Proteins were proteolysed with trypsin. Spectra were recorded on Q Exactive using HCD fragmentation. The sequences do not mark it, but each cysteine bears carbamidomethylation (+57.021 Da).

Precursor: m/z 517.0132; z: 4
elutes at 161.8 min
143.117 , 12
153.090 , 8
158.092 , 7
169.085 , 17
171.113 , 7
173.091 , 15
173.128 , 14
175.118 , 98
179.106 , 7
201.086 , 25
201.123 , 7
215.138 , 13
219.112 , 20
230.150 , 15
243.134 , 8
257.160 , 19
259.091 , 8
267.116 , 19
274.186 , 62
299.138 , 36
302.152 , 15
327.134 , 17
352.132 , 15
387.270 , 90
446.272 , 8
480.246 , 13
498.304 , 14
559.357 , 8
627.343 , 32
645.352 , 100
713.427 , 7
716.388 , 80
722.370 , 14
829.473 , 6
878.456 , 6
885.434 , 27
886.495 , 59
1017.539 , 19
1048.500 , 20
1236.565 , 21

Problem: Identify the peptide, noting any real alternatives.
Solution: TKYSLEYYMGLAEELVR
Posterior probability: 0.99

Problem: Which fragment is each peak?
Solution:
175.118 y(1)
274.186 y(2)
387.270 y(3)
645.352 y(5)
716.388 y(6)
829.473 y(7)
886.495 y(8)
1017.539 y(9)
230.150 b(2)
480.246 b(4)
722.370 b(6)
885.434 b(7)
1048.500 b(8)
1236.565 b(10)
158.092 y(1)-NH3
257.160 y(2)-NH3
498.304 y(4)-H2O
627.343 y(5)-H2O
143.117 int. GL-CO
171.113 int. GL
173.091 int. AE-CO
173.128 int. SL-CO
201.086 int. AE
201.123 int. SL
215.138 int. LE-CO
243.134 int. LE
259.091 int. EE
299.138 int. YY-CO
302.152 int. MGL
327.134 int. YY
352.132 int. YMG

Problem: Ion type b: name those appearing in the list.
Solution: b2, b4, b6, b7, b8 and b10.

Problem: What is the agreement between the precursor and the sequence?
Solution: The error is 0.0 ppm relative to the theoretical m/z of 517.0132.

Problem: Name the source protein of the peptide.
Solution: Pyruvate carboxylase, mitochondrial (Pc, Q05920), residues 716 to 732; it is shared, with other genes numbering 1.